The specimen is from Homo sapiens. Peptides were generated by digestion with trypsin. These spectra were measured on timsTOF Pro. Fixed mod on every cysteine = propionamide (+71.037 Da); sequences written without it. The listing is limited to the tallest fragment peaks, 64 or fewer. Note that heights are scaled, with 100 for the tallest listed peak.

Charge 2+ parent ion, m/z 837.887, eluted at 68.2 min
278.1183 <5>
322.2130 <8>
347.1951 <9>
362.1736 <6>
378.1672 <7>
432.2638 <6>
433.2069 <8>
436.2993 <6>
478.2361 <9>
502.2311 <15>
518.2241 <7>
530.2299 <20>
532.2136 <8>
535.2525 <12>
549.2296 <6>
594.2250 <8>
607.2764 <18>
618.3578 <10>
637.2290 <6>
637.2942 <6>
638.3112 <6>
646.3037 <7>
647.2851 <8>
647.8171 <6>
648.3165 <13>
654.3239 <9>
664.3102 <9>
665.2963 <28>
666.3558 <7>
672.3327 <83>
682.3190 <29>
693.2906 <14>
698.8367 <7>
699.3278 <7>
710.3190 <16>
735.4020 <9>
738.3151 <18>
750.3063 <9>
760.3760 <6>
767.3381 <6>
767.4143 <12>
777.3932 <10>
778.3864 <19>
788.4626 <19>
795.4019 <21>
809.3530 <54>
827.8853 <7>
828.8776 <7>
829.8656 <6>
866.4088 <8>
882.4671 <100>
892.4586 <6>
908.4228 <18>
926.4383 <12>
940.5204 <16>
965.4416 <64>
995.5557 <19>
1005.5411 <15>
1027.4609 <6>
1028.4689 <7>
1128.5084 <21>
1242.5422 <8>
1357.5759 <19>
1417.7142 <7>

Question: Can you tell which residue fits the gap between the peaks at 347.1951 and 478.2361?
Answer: Peak-to-peak difference 131.0410; matches methionine (M), residue mass 131.0405.

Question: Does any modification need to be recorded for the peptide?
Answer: No, nothing to report.

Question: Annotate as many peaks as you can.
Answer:
347.1951: y3
478.2361: y4
607.2764: y5
738.3151: y6
809.3530: y7
908.4228: y8
965.4416: y9
1128.5084: y10
1242.5422: y11
1357.5759: y12
433.2069: b4
710.3190: b6
767.3381: b7
866.4088: b8
530.2299: b5-17
693.2906: b6-17
750.3063: b7-17
682.3190: a6
828.8776: prec-18^2+
362.1736: internal-FVD

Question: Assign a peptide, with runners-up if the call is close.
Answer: AFVDNYGVAMEMAEK
Confidence in the match: near certain, 99%
Probable co-eluting peptide: WSSM(+15.99)EIMEAYSVAR (2+), giving b5 637.2290, y6 666.3558, y7 795.4019, y8 926.4383